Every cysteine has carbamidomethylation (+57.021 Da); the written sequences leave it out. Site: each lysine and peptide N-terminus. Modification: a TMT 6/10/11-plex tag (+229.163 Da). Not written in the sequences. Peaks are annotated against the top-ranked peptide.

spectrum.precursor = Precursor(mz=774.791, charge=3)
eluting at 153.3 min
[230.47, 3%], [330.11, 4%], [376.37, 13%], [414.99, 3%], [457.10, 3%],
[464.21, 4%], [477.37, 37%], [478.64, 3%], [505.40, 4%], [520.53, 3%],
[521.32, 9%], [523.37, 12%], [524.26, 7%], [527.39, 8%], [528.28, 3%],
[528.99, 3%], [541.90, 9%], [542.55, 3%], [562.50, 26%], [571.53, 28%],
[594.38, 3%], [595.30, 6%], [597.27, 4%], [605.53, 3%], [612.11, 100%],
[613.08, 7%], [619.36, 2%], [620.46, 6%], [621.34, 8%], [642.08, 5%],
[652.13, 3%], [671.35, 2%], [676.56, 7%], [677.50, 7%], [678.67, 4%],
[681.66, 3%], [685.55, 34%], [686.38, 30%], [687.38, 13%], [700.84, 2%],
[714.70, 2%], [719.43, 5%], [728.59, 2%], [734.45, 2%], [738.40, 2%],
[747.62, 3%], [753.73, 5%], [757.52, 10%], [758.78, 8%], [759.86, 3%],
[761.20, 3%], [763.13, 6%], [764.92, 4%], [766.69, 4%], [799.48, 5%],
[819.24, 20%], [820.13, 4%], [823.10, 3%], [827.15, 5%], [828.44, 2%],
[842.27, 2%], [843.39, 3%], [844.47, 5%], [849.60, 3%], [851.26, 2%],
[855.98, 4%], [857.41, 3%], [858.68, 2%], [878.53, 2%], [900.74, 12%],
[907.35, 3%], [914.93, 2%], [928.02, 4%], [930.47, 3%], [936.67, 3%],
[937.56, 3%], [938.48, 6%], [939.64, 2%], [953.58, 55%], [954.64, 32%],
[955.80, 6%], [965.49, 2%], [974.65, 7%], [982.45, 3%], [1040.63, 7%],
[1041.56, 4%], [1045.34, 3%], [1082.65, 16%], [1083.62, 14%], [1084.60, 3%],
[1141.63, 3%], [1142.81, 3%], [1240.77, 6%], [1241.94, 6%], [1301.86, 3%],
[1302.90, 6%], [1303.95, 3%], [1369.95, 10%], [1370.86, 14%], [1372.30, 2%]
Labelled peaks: 376.37: y1 +K | 523.37: y2 +F | 686.38: y3 +Y | 799.48: y4 +I | 953.58: y6 +PG | 477.37: y6 2+ | 1082.65: y7 +E | 541.90: y7 2+ | 527.39: b3 +ILA | 828.44: b6 +PGM[Oxidation] | 1040.63: b8 +VL | 521.32: b8 2+ | 1141.63: b9 +T | 571.53: b9 2+ | 1240.77: b10 +V | 1369.95: b11 +E | 685.55: b11 2+ | 819.24: b14 2+ +PGI | 900.74: b15 2+ +Y | 505.40: y2-H2O | 562.50: b9-H2O 2+ | 612.11: b10-H2O 2+ | 528.28: b3 isotope | 687.38: y3 isotope | 954.64: y6 isotope | 1041.56: b8 isotope | 1142.81: b9 isotope
Interpretation: ILAPGM[Oxidation]VLTVEPGIYFK
Match confidence: confident, 99%
Modified residues: oxidation on M6
Theoretical neutral mass: 2321.3475 Da
Intensity explained: 62%
Cleavages seen: 10 of 16
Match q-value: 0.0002
Neutral mass: 2321.351 Da
Residues the ladder does not order: I1-A3, P4-M6, V7-L8, P12-G13

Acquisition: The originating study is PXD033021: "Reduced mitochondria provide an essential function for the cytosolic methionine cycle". In terms of species, the sample is from Paratrimastix pyriformis. Differential centrifugation fractions (9 pellets plus cytosol); SP3 trypsin digestion; TMT10plex labelling; pooled and high-pH reversed-phase fractionated into 8 fractions; nanoLC on 50 cm EASY-Spray column, Orbitrap Fusion SPS-MS3. Conditions of this sample: material: cells; tmt channels: differential centrifugation subcellular fractions (LOPIT). The peptides come from proteins digested with trypsin. Fragmentation by CID; spectra measured on Orbitrap Fusion. Fragments were measured at unit resolution, so match them within 0.5 m/z.